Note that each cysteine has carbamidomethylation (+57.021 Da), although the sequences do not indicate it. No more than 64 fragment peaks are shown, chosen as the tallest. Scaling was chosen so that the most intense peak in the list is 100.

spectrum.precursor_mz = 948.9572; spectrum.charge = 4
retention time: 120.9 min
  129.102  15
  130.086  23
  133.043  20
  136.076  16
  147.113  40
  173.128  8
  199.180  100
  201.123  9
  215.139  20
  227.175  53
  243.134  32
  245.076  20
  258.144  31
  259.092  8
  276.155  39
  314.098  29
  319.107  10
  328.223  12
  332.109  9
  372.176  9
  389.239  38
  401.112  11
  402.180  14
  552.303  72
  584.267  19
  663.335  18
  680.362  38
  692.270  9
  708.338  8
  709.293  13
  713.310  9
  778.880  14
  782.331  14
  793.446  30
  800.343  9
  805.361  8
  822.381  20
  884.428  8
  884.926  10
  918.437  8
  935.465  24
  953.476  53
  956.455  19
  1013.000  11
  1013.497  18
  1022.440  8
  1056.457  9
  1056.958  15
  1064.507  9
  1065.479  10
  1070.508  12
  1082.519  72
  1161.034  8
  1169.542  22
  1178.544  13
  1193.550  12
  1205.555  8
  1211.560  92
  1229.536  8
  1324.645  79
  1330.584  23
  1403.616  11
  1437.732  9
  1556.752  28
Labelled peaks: 147.11 -> y1; 276.16 -> y2; 389.24 -> y3; 552.30 -> y4; 680.36 -> y5; 793.45 -> y6; 953.48 -> y7; 1082.52 -> y8; 1211.56 -> y9; 1324.65 -> y10; 1437.73 -> y11; 884.93 -> y14^2; 1013.50 -> y17^2; 227.18 -> b2; 328.22 -> b3; 708.34 -> b6; 822.38 -> b7; 935.47 -> b8; 1556.75 -> b14; 778.88 -> b14^2; 884.43 -> b16^2; 956.46 -> b18^2; 1013.00 -> b19^2; 1070.51 -> b20^2; 1178.54 -> b22^2; 129.10 -> y1-H2O; 130.09 -> y1-NH3; 258.14 -> y2-H2O; 663.34 -> y5-NH3; 1064.51 -> y8-H2O; 1193.55 -> y9-H2O; 805.36 -> b7-NH3; 918.44 -> b8-NH3; 1169.54 -> b22-H2O^2; 199.18 -> a2; 173.13 -> int SI-CO; 201.12 -> int SI; 215.14 -> int IT; 243.13 -> int LE; 245.08 -> int DE; 259.09 -> int EE; 314.10 -> int DES-H2O; 319.11 -> int TGC; 332.11 -> int DES; 372.18 -> int LEE; 402.18 -> int CLQ; 584.27 -> int PNSGLD; 133.04 -> imm(C(cam)); 136.08 -> imm(Y)
Leading candidate: LITGCYNILANHADPNSGLDESILEECLQYLEK (99%)
Calculated mass: 3791.8022 Da | Cleavages seen: 21 of 32 | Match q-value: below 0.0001 | Neutral mass: 3791.800 Da | Stretches of unproven order: G4-Y6, L9-D14, P15-N16, S17-G18, E21-S22

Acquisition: Proteins were digested with trypsin. Instrument: Orbitrap Exploris 480 (fragmentation by HCD).